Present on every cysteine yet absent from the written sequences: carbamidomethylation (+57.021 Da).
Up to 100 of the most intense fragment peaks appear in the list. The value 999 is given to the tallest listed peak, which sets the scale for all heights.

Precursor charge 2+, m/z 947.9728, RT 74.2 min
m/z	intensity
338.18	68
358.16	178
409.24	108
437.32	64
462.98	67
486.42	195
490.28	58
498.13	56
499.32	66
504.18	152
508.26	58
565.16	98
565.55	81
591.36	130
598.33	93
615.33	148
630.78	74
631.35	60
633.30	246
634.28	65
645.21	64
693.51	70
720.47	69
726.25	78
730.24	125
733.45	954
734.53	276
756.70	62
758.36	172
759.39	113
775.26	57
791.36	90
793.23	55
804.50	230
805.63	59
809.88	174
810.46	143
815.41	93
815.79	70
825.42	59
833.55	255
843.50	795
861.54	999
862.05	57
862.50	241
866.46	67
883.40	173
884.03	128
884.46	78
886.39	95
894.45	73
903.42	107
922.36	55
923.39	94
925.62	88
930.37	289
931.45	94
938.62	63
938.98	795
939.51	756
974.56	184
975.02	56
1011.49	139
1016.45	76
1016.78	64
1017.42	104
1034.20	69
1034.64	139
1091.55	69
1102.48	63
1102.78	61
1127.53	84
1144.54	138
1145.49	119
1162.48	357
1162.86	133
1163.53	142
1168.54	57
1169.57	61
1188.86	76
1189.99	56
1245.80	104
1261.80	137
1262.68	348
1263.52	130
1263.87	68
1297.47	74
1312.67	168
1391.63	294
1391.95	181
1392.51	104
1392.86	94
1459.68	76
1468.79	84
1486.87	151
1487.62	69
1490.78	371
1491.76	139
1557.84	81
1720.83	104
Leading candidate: EFKVECQIGAPQVAYR (prob. 99%)
Modifications: only the fixed ones | Precursor mass error: -5.1 ppm | Cleavages seen: 14 of 15 | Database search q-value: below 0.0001 | Source protein: Elongation factor G, mitochondrial (AB1Y20_018952, A0AB34JSS2) | Stretches of unproven order: P11-Q12
Peak labels: 338.18 is y2, 409.24 is y3, 486.42 is b4-H2O, 490.28 is y4-H2O, 504.18 is b4, 508.26 is y4, 615.33 is b5-H2O, 633.30 is b5, 634.28 is b5 isotope, 733.45 is y6, 734.53 is y6 isotope, 775.26 is b6-H2O, 804.50 is y7, 805.63 is y7 isotope, 809.88 is y14++, 861.54 is y8, 883.40 is y15++, 903.42 is b7-H2O, 938.98 is precursor-H2O++, 974.56 is y9, 1016.45 is b8-H2O, 1017.42 is b8-NH3, 1034.64 is b8, 1091.55 is b9, 1102.78 is y10, 1144.54 is b10-H2O, 1145.49 is b10-H2O isotope, 1162.48 is b10, 1262.68 is y11, 1263.52 is y11 isotope, 1391.63 is y12, 1468.79 is b13-H2O, 1486.87 is b13, 1490.78 is y13, 1491.76 is y13 isotope, 1557.84 is b14, 1720.83 is b15

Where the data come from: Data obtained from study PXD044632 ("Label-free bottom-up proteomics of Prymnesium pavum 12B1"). Sample from Prymnesium parvum. Recorded for this sample: strain: 12B1; material: lyophilized cell pellet; extract: tryptic peptides (urea/SDS lysate). Digestion protease: trypsin. Fragmentation by CID; spectra measured on Orbitrap Fusion. Fragments were measured at unit resolution, so match them within 0.5 m/z.